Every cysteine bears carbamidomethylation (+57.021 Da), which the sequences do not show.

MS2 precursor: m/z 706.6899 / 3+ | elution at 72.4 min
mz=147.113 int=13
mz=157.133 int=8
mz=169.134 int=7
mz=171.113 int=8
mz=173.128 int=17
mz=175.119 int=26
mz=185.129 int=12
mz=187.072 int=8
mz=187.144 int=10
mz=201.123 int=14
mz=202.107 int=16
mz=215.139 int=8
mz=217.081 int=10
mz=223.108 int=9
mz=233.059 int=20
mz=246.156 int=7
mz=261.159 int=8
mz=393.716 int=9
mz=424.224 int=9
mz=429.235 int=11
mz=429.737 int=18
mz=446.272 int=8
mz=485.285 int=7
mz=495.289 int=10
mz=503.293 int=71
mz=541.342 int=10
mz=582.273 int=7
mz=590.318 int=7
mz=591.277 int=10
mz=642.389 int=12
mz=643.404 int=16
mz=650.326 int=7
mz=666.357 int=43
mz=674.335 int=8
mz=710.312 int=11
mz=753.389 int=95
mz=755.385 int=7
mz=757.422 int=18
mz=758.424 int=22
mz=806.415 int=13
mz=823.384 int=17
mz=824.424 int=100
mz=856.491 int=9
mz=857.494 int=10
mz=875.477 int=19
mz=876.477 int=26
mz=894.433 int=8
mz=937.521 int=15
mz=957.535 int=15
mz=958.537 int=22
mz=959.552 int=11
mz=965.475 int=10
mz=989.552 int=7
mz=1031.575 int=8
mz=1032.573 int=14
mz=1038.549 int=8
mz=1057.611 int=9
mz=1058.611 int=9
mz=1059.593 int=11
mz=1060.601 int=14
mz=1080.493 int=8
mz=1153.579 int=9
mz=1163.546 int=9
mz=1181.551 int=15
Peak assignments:
175.12: y1
246.16: y2
446.27: y4
503.29: y5
666.36: y6
753.39: y7
824.42: y8
1038.55: y10
1153.58: y11
710.31: b6
894.43: b8
965.48: b9
1080.49: b10
1181.55: b11
591.28: b11^2
485.29: y5-H2O
806.42: y8-H2O
1163.55: b11-H2O
582.27: b11-H2O^2
674.34: b13-H2O^2
157.13: int(LA-CO)
173.13: int(SL-CO)
185.13: int(LA)
187.07: int(AD)
187.14: int(TL-CO)
201.12: int(SL)
215.14: int(TL)
217.08: int(DT)
Leading candidate: YKDGVM[Oxidation]LAADTLASYGSLAR, confident, 99%
PTMs: oxidation on M6
Calculated monoisotopic mass: 2117.0463 Da
Error: +0.7 ppm
Share of listed intensity explained: 55%
Protein match: Proteasome subunit beta (Psb4, D8LRR1)
Position in protein: 42-61
Protein's organism: Ectocarpus siliculosus
Observed mass: 2117.048 Da
Residues the ladder does not order: Y1-M6, L7-A8, S17-L18
Probable second peptide in the scan: RALAAGYTALAVTVDTPVLGR (3+, m/z 705.74): y5 541.34, y6 642.39, y7 757.42, y8 856.49, b9 875.48, y9 957.54, b11 1059.59

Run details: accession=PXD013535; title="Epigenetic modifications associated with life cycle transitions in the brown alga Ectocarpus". Organism: Ectocarpus siliculosus. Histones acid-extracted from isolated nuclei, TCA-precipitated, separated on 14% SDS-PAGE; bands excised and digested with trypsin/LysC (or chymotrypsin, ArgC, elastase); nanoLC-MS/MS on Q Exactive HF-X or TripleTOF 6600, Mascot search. Proteins were subjected to digestion with trypsin. The fragmentation method was HCD, and the measurements were made on Q Exactive HF-X.